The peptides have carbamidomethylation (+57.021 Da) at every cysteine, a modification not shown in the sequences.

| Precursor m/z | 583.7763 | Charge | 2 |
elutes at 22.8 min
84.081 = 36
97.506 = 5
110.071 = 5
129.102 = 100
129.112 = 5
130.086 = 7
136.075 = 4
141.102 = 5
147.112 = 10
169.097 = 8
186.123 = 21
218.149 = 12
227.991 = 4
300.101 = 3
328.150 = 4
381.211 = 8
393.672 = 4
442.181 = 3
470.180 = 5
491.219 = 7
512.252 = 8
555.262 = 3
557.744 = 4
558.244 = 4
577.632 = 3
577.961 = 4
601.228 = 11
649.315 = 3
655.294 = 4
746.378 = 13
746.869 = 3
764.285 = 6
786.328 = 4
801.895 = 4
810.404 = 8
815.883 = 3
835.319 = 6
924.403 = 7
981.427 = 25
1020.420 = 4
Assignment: GKGGSMHMYAK (high)
Modifications: none; Chemical formula: C49H79N15O14S2; Cleavages seen: 8 of 10; Observed mass: 1165.538 Da; Residues the ladder does not order: G4-M6
Fragment annotation: y1-H2O at 129.102; imm(K-NH3) at 84.081; y9 at 981.427; b2 at 186.123; y2 at 218.149; y1 at 147.112; y3 at 381.211; b2-NH3 at 169.097; y4 at 512.252; y1-NH3 at 130.086; y9 2+ at 491.219; y8 at 924.403; imm(H) at 110.071; b8 at 786.328; b8 2+ at 393.672; b7 at 655.294; b7 2+ at 328.150; imm(Y) at 136.075; b10 at 1020.420; y5 at 649.315; y10 2+ at 555.262

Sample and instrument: Species listed for the study: Homo sapiens and Mus musculus. Protease used: trypsin. Data acquired on Q Exactive.